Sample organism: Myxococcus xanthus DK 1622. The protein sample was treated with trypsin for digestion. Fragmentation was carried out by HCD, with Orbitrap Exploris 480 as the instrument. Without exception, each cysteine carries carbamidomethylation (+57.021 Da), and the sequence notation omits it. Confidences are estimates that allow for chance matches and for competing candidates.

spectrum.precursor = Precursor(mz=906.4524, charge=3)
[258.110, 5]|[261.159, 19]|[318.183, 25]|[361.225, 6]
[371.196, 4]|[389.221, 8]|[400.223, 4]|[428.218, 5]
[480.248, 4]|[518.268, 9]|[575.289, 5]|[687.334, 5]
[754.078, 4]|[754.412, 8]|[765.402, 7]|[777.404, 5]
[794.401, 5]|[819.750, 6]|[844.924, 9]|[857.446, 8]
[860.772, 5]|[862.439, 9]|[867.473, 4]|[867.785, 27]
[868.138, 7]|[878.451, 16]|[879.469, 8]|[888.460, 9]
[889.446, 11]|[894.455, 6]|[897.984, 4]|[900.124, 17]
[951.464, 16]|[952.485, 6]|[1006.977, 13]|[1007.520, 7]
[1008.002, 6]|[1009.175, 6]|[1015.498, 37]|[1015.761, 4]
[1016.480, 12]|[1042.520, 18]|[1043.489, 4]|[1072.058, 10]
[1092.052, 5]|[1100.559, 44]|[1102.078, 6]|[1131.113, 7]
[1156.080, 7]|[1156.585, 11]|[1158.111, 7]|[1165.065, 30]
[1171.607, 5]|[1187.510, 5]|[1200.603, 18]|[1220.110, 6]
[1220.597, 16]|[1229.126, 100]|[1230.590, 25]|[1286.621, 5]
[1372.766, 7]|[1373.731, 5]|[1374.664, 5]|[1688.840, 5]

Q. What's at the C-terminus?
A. It is lysine (K).

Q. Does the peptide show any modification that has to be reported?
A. No modifications to list.

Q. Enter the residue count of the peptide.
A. 24 residues in total.

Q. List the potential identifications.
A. FIGAEGIQNVTTLSDYKDREFGEK
Match probability: 0.99
Other contenders: none in contention

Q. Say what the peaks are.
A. 258.110 is int GAE; 261.159 is b2; 318.183 is b3; 361.225 is a4; 371.196 is int IGAE; 389.221 is b4; 428.218 is int EGIQ; 480.248 is y4; 518.268 is b5; 575.289 is b6; 687.334 is y11^2; 765.402 is y6; 794.401 is y13^2; 819.750 is y22^3; 844.924 is y14^2; 894.455 is y15^2; 951.464 is y16^2; 1006.977 is y17-17^2; 1015.498 is y17^2; 1072.058 is y18^2; 1092.052 is y19-17^2; 1100.559 is y19^2; 1156.080 is y20-18^2; 1156.585 is y20-17^2; 1165.065 is y20^2; 1171.607 is y9; 1200.603 is y21^2; 1220.110 is y22-18^2; 1220.597 is y22-17^2; 1229.126 is y22^2; 1286.621 is y10; 1688.840 is y14